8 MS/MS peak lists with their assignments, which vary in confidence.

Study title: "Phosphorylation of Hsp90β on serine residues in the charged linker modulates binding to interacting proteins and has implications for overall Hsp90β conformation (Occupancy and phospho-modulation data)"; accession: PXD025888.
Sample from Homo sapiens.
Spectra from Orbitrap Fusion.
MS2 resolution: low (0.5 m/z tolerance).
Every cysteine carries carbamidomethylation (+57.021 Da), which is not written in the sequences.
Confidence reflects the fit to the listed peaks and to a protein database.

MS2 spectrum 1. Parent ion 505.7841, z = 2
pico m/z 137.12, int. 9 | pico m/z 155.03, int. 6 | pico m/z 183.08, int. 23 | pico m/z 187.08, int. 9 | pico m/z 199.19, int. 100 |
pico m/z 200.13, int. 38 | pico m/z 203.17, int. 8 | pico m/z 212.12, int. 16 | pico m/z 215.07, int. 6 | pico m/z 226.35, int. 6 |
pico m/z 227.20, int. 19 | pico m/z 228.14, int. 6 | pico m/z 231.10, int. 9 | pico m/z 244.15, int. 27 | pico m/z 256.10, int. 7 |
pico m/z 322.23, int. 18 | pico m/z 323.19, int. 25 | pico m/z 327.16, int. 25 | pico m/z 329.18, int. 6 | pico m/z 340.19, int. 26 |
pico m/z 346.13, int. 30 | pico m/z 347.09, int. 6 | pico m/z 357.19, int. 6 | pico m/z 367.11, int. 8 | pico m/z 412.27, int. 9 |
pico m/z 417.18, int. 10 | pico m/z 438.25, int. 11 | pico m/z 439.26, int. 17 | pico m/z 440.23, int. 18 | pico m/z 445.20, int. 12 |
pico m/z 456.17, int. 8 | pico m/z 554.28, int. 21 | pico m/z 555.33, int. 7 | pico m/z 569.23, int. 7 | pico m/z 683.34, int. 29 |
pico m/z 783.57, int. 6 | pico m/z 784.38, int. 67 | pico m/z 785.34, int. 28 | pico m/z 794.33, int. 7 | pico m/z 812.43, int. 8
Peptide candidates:
- LITEDVQGK[Label:13C(6)15N(2)]: high, 99%
Ions assigned: 137.12 [y1-H2O], 155.03 [y1], 199.19 [a2], 212.12 [y2], 227.20 [b2], 322.23 [y3-H2O], 323.19 [y3-NH3], 340.19 [y3], 439.26 [y4 or b4-H2O], 440.23 [y8-H2O^2 or b4-NH3], 554.28 [y5 or b5-H2O], 683.34 [y6], 784.38 [y7], 785.34 [y7+i]

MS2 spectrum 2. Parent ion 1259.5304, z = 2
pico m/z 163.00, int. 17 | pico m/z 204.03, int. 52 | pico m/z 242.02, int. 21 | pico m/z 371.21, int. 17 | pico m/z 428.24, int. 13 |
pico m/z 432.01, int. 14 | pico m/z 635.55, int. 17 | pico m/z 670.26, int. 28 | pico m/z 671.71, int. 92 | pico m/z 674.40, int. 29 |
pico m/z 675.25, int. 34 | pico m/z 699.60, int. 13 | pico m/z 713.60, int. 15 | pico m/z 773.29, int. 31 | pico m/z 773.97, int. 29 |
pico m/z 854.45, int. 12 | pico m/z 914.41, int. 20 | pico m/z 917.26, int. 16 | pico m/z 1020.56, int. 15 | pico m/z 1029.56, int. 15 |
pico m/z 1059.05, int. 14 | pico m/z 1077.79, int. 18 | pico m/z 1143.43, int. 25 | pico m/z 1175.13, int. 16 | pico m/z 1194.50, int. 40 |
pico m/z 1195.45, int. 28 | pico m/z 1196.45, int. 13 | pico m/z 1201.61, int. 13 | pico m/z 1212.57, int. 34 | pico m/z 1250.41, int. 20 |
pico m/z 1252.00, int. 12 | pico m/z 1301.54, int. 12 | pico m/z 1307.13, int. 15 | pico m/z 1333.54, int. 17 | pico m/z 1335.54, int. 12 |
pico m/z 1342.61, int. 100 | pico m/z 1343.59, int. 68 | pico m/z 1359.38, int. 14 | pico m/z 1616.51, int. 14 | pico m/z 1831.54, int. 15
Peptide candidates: unidentified

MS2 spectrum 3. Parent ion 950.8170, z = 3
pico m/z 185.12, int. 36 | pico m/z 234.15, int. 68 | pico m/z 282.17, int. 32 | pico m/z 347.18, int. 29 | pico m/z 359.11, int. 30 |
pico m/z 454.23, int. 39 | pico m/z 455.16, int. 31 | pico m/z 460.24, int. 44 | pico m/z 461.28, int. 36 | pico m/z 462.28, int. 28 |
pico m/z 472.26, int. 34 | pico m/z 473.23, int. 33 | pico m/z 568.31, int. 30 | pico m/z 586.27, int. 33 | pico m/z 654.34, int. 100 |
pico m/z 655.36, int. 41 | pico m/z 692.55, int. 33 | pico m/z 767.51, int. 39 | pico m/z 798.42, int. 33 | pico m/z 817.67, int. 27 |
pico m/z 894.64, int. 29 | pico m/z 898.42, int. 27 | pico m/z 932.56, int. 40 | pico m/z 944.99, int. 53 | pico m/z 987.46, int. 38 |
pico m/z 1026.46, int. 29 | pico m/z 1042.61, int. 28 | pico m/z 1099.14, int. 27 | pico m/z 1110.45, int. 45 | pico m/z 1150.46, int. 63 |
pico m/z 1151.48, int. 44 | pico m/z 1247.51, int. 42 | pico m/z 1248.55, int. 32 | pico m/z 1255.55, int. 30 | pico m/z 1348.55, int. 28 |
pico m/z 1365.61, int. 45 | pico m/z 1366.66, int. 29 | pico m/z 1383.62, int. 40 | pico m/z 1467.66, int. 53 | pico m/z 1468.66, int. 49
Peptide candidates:
- DEVDR[Label:13C(6)15N(4)]K[Label:13C(6)15N(2)]PEYPK[Label:13C(6)15N(2)]PDTQQMIPFQPR[Label:13C(6)15N(4)]: high, 99%
Ions assigned: 185.12 [y1], 282.17 [y2], 654.34 [y5], 655.36 [y5+i], 692.55 [b11^2], 767.51 [y6], 798.42 [b13^2 or y19^3], 898.42 [y7], 932.56 [y15^2], 944.99 [prec-H2O^3], 987.46 [b8], 1026.46 [y8], 1042.61 [b17^2], 1099.14 [b18^2], 1150.46 [b9], 1151.48 [b9+i], 1247.51 [b10], 1248.55 [b10+i], 1255.55 [y10], 1383.62 [b11], 1467.66 [y12], 1468.66 [y12+i]

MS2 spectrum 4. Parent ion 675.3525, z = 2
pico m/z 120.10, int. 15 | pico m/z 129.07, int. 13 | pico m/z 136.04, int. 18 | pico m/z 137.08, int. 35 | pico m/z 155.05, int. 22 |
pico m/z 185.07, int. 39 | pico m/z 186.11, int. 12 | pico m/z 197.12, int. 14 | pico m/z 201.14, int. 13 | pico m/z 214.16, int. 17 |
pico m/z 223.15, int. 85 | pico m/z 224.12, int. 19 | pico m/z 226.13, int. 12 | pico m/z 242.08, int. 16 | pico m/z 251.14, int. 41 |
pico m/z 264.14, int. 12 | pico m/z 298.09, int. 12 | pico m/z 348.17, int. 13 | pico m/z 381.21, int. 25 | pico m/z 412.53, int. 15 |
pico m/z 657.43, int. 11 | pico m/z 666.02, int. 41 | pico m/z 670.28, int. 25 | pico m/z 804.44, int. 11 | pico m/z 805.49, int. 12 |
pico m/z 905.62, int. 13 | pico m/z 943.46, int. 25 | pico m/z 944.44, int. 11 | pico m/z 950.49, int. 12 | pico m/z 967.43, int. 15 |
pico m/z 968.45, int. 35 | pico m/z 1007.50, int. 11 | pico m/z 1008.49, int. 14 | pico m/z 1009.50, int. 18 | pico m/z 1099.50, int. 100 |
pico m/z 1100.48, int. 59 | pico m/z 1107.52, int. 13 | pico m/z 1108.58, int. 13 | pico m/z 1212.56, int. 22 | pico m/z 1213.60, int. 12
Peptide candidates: no confident match

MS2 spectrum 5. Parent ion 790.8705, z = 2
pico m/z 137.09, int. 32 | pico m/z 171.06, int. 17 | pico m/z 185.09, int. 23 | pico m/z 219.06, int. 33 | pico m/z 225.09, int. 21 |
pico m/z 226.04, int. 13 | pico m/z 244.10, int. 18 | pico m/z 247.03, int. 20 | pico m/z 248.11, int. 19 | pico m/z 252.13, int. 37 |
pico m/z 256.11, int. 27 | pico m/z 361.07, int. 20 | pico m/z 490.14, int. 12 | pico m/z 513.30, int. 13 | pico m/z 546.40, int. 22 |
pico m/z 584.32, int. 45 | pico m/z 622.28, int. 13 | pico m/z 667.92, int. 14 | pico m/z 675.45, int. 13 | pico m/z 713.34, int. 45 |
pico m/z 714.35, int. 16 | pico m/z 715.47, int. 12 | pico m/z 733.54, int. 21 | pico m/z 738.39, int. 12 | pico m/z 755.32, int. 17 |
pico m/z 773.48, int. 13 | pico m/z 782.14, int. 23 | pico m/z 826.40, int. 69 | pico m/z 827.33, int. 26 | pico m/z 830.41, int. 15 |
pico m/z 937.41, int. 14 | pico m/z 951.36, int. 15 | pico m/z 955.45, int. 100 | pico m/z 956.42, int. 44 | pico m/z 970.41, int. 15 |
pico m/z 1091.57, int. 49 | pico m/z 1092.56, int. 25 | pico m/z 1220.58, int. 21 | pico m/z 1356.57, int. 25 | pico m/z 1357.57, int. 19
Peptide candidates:
- DMNEK[Label:13C(6)15N(2)]ELEAQEAR[Label:13C(6)15N(4)]: high, 99%
Ions assigned: 185.09 [y1], 219.06 [a2], 247.03 [b2], 256.11 [y2], 361.07 [b3], 490.14 [b4], 513.30 [y4], 546.40 [y9^2], 584.32 [y5], 667.92 [y11^2], 713.34 [y6], 714.35 [y6+i], 733.54 [y12^2], 755.32 [b6], 782.14 [prec-H2O^2], 826.40 [y7], 827.33 [y7+i], 937.41 [y8-H2O], 955.45 [y8], 956.42 [y8+i], 1091.57 [y9], 1092.56 [y9+i], 1220.58 [y10]

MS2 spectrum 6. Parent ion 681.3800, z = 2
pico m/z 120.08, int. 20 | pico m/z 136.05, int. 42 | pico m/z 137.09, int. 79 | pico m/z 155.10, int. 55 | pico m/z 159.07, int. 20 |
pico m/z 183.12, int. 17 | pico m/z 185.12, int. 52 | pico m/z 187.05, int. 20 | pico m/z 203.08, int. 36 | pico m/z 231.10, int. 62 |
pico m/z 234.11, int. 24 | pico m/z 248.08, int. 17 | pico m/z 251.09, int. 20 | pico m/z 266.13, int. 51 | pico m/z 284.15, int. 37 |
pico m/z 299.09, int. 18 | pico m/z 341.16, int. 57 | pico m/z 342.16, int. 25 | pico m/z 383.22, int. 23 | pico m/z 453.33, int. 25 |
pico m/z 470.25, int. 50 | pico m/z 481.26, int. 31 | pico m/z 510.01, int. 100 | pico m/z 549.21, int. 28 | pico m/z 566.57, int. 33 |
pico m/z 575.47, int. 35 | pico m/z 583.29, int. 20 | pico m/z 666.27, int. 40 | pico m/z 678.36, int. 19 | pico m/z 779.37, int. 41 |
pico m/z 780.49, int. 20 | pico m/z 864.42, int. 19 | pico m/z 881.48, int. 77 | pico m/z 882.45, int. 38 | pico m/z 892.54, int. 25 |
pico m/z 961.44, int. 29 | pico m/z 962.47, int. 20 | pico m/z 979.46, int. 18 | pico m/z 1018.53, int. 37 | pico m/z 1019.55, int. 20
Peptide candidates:
- TELHGQLISVEK[Label:13C(6)15N(2)]: high, 99%
Ions assigned: 137.09 [y1-H2O], 155.10 [y1], 203.08 [a2], 231.10 [b2], 284.15 [y2], 383.22 [y3], 453.33 [a4 or y4-NH3], 470.25 [y4], 481.26 [b4], 510.01 [y9^2], 566.57 [y10^2], 583.29 [y5], 666.27 [b6], 678.36 [y6-H2O], 779.37 [b7], 780.49 [b7+i], 864.42 [y8-NH3 or a8], 881.48 [y8], 882.45 [y8+i], 892.54 [b8], 961.44 [b9-H2O], 979.46 [b9], 1018.53 [y9], 1019.55 [y9+i]

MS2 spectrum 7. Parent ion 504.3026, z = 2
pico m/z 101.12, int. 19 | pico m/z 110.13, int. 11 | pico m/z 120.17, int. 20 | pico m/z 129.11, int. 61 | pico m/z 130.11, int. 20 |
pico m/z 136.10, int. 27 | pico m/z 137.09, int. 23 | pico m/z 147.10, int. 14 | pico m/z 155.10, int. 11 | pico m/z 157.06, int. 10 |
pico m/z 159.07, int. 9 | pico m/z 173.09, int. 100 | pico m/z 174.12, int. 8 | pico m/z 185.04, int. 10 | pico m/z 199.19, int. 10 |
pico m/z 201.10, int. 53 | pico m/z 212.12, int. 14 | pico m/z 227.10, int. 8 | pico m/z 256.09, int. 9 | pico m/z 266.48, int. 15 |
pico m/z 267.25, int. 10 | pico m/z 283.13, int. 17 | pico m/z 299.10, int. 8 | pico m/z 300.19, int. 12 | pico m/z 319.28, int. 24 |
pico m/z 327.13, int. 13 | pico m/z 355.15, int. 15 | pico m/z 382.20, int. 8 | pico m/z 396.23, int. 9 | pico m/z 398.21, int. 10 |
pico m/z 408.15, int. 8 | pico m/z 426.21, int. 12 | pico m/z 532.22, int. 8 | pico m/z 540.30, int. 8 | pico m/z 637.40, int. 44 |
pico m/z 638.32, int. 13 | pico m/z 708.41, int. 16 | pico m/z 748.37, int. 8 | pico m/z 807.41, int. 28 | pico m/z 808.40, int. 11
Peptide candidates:
- TVVAPSAVAGK[Label:13C(6)15N(2)]: high, 99%
Ions assigned: 155.10 [y1], 173.09 [a2], 201.10 [b2], 212.12 [y2], 227.10 [y5^2], 283.13 [y3], 300.19 [b3], 319.28 [y7^2], 382.20 [y4], 540.30 [y6], 637.40 [y7], 638.32 [y7+i], 708.41 [y8], 807.41 [y9], 808.40 [y9+i]

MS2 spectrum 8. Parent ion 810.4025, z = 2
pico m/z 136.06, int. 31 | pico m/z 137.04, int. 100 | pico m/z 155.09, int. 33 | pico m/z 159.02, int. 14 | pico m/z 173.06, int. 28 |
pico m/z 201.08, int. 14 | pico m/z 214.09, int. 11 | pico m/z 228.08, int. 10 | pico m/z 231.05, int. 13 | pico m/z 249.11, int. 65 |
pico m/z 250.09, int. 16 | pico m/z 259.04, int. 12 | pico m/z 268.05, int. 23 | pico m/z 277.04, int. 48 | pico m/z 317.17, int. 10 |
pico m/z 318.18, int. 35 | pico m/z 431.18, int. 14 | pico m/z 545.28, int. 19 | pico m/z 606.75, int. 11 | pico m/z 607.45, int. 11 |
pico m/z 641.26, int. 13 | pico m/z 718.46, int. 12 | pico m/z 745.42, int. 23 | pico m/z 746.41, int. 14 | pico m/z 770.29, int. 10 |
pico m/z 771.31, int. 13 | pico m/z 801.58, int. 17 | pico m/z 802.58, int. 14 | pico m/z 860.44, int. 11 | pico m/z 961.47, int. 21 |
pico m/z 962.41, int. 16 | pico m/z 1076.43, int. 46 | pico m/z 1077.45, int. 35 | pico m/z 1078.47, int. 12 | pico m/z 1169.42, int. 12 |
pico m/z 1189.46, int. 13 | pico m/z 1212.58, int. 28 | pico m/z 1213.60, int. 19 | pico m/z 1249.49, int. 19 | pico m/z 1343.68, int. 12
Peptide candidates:
- EFMK[Label:13C(6)15N(2)]DTDSINLYK[Label:13C(6)15N(2)]: high, 99%
Ions assigned: 136.06 [imm(Y)], 137.04 [y1-H2O], 155.09 [y1], 249.11 [a2], 259.04 [b2-H2O], 277.04 [b2], 318.18 [y2], 431.18 [y3], 545.28 [y4], 606.75 [y10^2], 641.26 [b5-H2O], 745.42 [y6], 746.41 [y6+i], 801.58 [prec-H2O^2], 860.44 [y7], 961.47 [y8], 962.41 [b8], 1076.43 [y9], 1077.45 [y9+i], 1189.46 [b10], 1212.58 [y10], 1213.60 [y10+i], 1343.68 [y11]